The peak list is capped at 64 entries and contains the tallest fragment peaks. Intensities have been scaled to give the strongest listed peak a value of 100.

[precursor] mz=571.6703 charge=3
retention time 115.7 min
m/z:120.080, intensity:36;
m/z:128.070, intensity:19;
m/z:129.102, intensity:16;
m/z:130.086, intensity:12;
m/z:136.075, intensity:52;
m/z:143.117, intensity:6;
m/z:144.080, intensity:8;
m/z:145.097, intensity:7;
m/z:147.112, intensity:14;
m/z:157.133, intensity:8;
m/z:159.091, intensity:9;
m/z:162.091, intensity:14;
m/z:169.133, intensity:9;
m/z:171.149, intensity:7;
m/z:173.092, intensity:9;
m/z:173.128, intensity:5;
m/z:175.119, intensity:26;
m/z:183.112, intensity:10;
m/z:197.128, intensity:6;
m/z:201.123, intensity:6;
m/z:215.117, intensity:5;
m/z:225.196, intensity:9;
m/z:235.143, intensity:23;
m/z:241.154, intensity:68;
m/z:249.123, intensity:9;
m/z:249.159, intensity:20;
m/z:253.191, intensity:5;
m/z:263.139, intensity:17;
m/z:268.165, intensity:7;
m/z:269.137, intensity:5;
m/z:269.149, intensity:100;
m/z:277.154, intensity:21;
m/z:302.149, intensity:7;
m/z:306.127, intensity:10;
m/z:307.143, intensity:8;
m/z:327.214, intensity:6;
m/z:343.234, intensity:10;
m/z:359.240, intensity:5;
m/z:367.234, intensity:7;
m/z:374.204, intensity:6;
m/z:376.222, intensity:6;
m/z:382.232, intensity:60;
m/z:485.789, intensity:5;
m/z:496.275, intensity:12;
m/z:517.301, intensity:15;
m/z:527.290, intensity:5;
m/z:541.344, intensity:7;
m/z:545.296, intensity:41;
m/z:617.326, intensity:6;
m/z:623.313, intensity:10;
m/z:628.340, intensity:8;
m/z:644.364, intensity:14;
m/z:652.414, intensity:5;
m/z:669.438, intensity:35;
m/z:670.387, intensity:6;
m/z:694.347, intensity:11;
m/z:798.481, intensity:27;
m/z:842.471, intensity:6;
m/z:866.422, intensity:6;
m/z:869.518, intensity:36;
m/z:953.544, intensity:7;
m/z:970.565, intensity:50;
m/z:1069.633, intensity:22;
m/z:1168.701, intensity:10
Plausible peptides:
  [+26.0157]-LEIYVVTAEGLRPVK: 90%
Mods: an acetaldehyde adduct on the N-terminus
Theoretical neutral mass: 1711.9873 Da
Error: +1.1 ppm
Matched intensity: 72%
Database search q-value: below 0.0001
From protein: DNA damage-binding protein 1 (DDB1, Q16531)
Location: 39-53
Precursor neutral mass: 1711.989 Da
Order not fixed by the main ion series: L1-E2, G10-R12, P13-V14
Fragment ions:
m/z:120.080, intensity:36, ion:none;
m/z:128.070, intensity:19, ion:none;
m/z:129.102, intensity:16, ion:y1-H2O+;
m/z:130.086, intensity:12, ion:y1-NH3+;
m/z:136.075, intensity:52, ion:immonium Y;
m/z:143.117, intensity:6, ion:none;
m/z:144.080, intensity:8, ion:none;
m/z:145.097, intensity:7, ion:TA-CO internal;
m/z:147.112, intensity:14, ion:y1+;
m/z:157.133, intensity:8, ion:none;
m/z:159.091, intensity:9, ion:none;
m/z:162.091, intensity:14, ion:none;
m/z:169.133, intensity:9, ion:PV-CO internal;
m/z:171.149, intensity:7, ion:none;
m/z:173.092, intensity:9, ion:TA internal;
m/z:173.128, intensity:5, ion:VT-CO internal;
m/z:175.119, intensity:26, ion:none;
m/z:183.112, intensity:10, ion:VT-H2O internal;
m/z:197.128, intensity:6, ion:PV internal;
m/z:201.123, intensity:6, ion:VT internal;
m/z:215.117, intensity:5, ion:none;
m/z:225.196, intensity:9, ion:none;
m/z:235.143, intensity:23, ion:YV-CO internal;
m/z:241.154, intensity:68, ion:a2+;
m/z:249.123, intensity:9, ion:none;
m/z:249.159, intensity:20, ion:IY-CO internal;
m/z:253.191, intensity:5, ion:none;
m/z:263.139, intensity:17, ion:YV internal;
m/z:268.165, intensity:7, ion:none;
m/z:269.137, intensity:5, ion:none;
m/z:269.149, intensity:100, ion:b2+;
m/z:277.154, intensity:21, ion:IY internal;
m/z:302.149, intensity:7, ion:none;
m/z:306.127, intensity:10, ion:none;
m/z:307.143, intensity:8, ion:none;
m/z:327.214, intensity:6, ion:GLR internal;
m/z:343.234, intensity:10, ion:y3+;
m/z:359.240, intensity:5, ion:none;
m/z:367.234, intensity:7, ion:none;
m/z:374.204, intensity:6, ion:none;
m/z:376.222, intensity:6, ion:IYV internal;
m/z:382.232, intensity:60, ion:b3+;
m/z:485.789, intensity:5, ion:y9++;
m/z:496.275, intensity:12, ion:none;
m/z:517.301, intensity:15, ion:a4+;
m/z:527.290, intensity:5, ion:b4-H2O+;
m/z:541.344, intensity:7, ion:none;
m/z:545.296, intensity:41, ion:b4+;
m/z:617.326, intensity:6, ion:none;
m/z:623.313, intensity:10, ion:none;
m/z:628.340, intensity:8, ion:none;
m/z:644.364, intensity:14, ion:b5+;
m/z:652.414, intensity:5, ion:y6-NH3+;
m/z:669.438, intensity:35, ion:y6+;
m/z:670.387, intensity:6, ion:none;
m/z:694.347, intensity:11, ion:none;
m/z:798.481, intensity:27, ion:y7+;
m/z:842.471, intensity:6, ion:none;
m/z:866.422, intensity:6, ion:none;
m/z:869.518, intensity:36, ion:y8+;
m/z:953.544, intensity:7, ion:y9-NH3+;
m/z:970.565, intensity:50, ion:y9+;
m/z:1069.633, intensity:22, ion:y10+;
m/z:1168.701, intensity:10, ion:y11+

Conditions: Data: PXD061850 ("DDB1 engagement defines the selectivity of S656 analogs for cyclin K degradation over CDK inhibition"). Species of origin: Homo sapiens. The digestion used trypsin. How were the spectra acquired? On Q Exactive HF, using HCD.